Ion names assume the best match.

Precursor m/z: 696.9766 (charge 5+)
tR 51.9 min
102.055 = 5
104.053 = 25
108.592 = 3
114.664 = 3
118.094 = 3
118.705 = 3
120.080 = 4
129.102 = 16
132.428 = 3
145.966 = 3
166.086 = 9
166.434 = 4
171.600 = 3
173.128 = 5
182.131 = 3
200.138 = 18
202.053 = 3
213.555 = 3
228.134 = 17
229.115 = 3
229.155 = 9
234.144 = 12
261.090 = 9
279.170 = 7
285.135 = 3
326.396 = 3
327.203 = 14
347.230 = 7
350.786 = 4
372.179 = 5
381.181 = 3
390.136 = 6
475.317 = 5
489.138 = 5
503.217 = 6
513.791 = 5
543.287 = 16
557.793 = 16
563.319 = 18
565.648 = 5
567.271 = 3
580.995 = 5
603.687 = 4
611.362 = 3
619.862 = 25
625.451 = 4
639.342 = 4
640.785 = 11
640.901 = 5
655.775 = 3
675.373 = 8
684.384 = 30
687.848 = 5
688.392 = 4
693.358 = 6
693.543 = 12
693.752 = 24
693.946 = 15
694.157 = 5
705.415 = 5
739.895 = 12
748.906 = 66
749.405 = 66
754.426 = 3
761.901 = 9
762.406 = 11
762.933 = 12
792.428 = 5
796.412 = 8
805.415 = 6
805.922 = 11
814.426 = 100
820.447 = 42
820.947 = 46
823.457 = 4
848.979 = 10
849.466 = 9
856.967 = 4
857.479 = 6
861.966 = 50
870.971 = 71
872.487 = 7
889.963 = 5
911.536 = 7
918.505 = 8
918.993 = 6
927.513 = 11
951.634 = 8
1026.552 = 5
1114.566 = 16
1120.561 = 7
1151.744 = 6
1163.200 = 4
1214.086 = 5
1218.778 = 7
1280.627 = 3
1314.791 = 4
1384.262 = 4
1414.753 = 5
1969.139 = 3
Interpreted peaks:
m/z 234.144: y2
m/z 347.230: y3
m/z 475.317: y4
m/z 911.536: y8
m/z 513.791: y9^2
m/z 563.319: y10^2
m/z 619.862: y11^2
m/z 684.384: y12^2
m/z 748.906: y13^2
m/z 814.426: y14^2
m/z 543.287: y14^3
m/z 228.134: b2
m/z 327.203: b3
m/z 951.634: b9
m/z 1151.744: b11
m/z 640.901: b12^2
m/z 705.415: b13^2
m/z 762.933: b14^2
m/z 820.447: b15^2
m/z 870.971: b16^2
m/z 927.513: b17^2
m/z 675.373: y12-H2O^2
m/z 739.895: y13-H2O^2
m/z 805.415: y14-H2O^2
m/z 805.922: y14-NH3^2
m/z 754.426: b14-NH3^2
m/z 861.966: b16-H2O^2
m/z 918.505: b17-H2O^2
m/z 918.993: b17-NH3^2
m/z 200.138: a2
m/z 261.090: internal-ME
m/z 372.179: internal-EEL
m/z 503.217: internal-IMEE
m/z 102.055: immonium E
m/z 104.053: immonium M
m/z 749.405: y13^2 13C
m/z 820.947: b15^2 13C
Potential peptides:
#1 NLVGKKVLVTVEEDDTIMEELVDNHGKKIKS (very high, 99%)
Formula: C151H258N40O51S; Error: -2.3 ppm; Backbone bonds with an ion: 19 of 30; From protein: N-acetylneuraminate-9-phosphate synthase (NANS, Q9NR45); Position in protein: 329-359; Organism: Homo sapiens

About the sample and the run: Species of origin: Homo sapiens. The method of fragmentation was HCD.